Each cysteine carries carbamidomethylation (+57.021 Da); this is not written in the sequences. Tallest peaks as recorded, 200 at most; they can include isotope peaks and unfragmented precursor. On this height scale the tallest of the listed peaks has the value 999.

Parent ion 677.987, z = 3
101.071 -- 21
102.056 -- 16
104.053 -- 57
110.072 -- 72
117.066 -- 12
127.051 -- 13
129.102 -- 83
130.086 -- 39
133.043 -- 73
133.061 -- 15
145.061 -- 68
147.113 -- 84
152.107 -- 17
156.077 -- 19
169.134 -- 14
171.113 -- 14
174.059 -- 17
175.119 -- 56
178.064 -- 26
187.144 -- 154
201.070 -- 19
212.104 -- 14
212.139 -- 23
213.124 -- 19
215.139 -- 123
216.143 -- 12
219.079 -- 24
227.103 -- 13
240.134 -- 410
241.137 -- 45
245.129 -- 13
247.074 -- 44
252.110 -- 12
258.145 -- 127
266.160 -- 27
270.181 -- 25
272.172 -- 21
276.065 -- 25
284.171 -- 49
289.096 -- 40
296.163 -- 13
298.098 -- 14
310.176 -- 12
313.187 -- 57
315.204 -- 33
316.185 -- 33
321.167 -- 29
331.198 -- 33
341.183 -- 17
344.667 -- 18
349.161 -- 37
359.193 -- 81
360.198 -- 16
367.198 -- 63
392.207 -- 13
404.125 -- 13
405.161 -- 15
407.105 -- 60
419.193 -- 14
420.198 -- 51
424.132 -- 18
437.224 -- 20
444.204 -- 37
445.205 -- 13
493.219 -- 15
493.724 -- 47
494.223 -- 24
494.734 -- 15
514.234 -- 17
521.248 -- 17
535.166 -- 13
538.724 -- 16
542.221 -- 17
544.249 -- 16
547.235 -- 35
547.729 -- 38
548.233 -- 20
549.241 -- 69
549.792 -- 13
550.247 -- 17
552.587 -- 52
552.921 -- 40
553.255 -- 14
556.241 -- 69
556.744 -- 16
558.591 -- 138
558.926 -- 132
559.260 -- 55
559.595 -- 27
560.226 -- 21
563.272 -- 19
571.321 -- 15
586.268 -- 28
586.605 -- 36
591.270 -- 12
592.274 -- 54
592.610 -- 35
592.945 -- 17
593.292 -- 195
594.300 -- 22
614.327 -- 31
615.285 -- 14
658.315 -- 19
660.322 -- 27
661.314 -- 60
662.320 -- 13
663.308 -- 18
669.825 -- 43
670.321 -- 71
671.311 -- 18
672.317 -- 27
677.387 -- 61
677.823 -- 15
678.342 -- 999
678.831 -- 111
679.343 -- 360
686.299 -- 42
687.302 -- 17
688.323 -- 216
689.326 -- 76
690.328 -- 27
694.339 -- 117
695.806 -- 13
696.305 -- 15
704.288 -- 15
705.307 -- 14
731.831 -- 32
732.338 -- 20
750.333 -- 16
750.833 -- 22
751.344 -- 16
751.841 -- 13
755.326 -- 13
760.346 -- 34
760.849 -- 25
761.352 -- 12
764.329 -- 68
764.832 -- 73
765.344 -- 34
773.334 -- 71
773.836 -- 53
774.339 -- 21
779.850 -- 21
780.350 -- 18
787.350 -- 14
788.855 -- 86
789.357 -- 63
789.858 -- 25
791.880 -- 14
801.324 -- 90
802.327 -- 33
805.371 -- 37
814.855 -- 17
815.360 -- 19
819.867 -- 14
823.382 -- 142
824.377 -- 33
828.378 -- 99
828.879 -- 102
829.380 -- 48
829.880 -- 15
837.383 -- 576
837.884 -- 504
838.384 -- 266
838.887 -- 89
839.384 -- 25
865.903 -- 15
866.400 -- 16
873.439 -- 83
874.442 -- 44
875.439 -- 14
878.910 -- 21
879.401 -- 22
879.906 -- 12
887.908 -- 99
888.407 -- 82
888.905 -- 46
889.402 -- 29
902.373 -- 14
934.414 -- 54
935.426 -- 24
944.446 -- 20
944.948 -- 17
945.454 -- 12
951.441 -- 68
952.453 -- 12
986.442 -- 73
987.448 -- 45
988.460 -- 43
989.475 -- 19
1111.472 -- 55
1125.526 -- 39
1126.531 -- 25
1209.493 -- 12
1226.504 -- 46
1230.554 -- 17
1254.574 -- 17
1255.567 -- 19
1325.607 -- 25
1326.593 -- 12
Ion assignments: 147.113: y1 +K; 284.171: y2 +H; 444.204: y3 +C; 591.270: y4 +F; 688.323: y5 +P; 344.667: y5++; 873.439: y7 +GK; 437.224: y7++; 494.734: y8++ +D; 1125.526: y9 +H; 563.272: y9++; 1254.574: y10 +E; 1325.607: y11 +A; 663.308: y11++; 731.831: y12++ +H; 760.346: y13++ +G; 788.855: y14++ +G; 837.383: y15++ +P; 558.591: y15+++; 887.908: y16++ +T; 592.274: y16+++; 944.446: y17++ +L; 145.061: b1 +[Carbamyl]-T; 258.145: b2 +L; 359.193: b3 +T; 129.102: y1-H2O; 130.086: y1-NH3; 266.160: y2-H2O; 779.850: y14-H2O++; 828.378: y15-H2O++; 878.910: y16-H2O++; 240.134: b2-H2O; 341.183: b3-H2O; 934.414: b17-H2O++; 117.066: a1; 331.198: a3; 672.317: p-NH3+++; 187.144: int(LT-CO); 212.104: int(PGG); 215.139: int(LT); 245.129: int(PF); 252.110: int(GGH); 298.098: int(CH); 349.161: int(PGGH); 405.161: int(PFC); 420.198: int(PGGHA); 542.221: int(PFCH); 549.241: int(PGGHAE); 102.056: imm(E); 110.072: imm(H); 133.043: imm(C(cam)); 216.143: int(LT) iso1; 241.137: b2-H2O iso1; 360.198: b3 iso1; 445.205: y3 iso1; 550.247: int(PGGHAE) iso1; 558.926: y15+++ iso1; 559.260: y15+++ iso2; 559.595: y15+++ iso3; 592.610: y16+++ iso1; 592.945: y16+++ iso2; 689.326: y5 iso1; 690.328: y5 iso2; 732.338: y12++ iso1; 760.849: y13++ iso1; 761.352: y13++ iso2; 780.350: y14-H2O++ iso1; 789.357: y14++ iso1; 789.858: y14++ iso2; 828.879: y15-H2O++ iso1; 829.380: y15-H2O++ iso2; 829.880: y15-H2O++ iso3; 837.884: y15++ iso1; 838.384: y15++ iso2; 838.887: y15++ iso3; 874.442: y7 iso1; 875.439: y7 iso2; 888.407: y16++ iso1; 888.905: y16++ iso2; 889.402: y16++ iso3; 944.948: y17++ iso1; 945.454: y17++ iso2; 1126.531: y9 iso1; 1255.567: y10 iso1
Call: [Carbamyl]-TLTPGGHAEHDGKPFCHK
ID confidence: confident, 99%
PTMs: carbamylation on the N-terminus
Chemical formula: C87H130N28O27S
Calculated monoisotopic mass: 2030.9381 Da
Share of listed intensity explained: 52%
Bonds covered: 16 of 17
Protein match: Cysteine-rich protein 2 (CRIP2, P52943)
Protein positions: 38-55
Protein's organism: Homo sapiens
Stretches of unproven order: G12-K13

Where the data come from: The sample under study is from Homo sapiens. Digestion protease: trypsin. Fragmentation by HCD.